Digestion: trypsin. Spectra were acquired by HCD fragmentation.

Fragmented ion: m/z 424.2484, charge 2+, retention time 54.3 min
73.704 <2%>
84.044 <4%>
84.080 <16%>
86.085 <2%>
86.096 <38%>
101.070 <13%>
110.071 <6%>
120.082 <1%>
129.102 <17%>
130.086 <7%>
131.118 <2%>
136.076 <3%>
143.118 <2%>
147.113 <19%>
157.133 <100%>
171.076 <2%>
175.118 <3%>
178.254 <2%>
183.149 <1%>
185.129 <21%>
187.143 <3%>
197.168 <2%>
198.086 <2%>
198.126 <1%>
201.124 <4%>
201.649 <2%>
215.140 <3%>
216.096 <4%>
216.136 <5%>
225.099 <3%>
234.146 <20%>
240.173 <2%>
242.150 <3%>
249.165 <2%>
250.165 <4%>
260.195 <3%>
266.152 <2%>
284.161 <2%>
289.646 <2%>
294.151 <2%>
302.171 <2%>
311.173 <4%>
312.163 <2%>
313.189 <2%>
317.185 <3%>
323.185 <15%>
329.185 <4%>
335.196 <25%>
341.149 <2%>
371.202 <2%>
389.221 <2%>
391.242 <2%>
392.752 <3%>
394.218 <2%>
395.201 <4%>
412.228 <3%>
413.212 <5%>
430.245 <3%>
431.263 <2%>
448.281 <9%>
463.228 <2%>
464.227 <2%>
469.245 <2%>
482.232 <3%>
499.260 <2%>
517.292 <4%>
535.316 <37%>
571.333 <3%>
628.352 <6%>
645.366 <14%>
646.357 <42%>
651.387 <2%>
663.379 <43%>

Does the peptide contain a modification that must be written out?
Modifications to report: none.

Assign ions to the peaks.
y1 +K	147.113
y2 +S	234.146
y3 +T	335.196
y4 +L	448.281
y5 +S	535.316
y6 +Q	663.379
b2 +AL	185.129
b3 +Q	313.189
y1-H2O	129.102
y1-NH3	130.086
y2-H2O	216.136
y3-H2O	317.185
y5-H2O	517.292
y6-H2O	645.366
y6-NH3	646.357
y6-H2O++	323.185
a2	157.133
internal SL	201.124
internal LT	215.140
internal LQ	242.150
internal SLT-H2O	284.161
internal SLT	302.171
internal LQS-H2O	311.173
internal LQS	329.185
imm Q-NH3	84.044
imm K-NH3	84.080
imm L/I	86.096

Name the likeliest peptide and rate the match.
ALQSLTSK
Conf.: secure

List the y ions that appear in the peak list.
y1, y2, y3, y4, y5 and y6.

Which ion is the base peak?
Identity of m/z 157.133: a2 - the first 2 residues (AL), charge 1+, minus CO.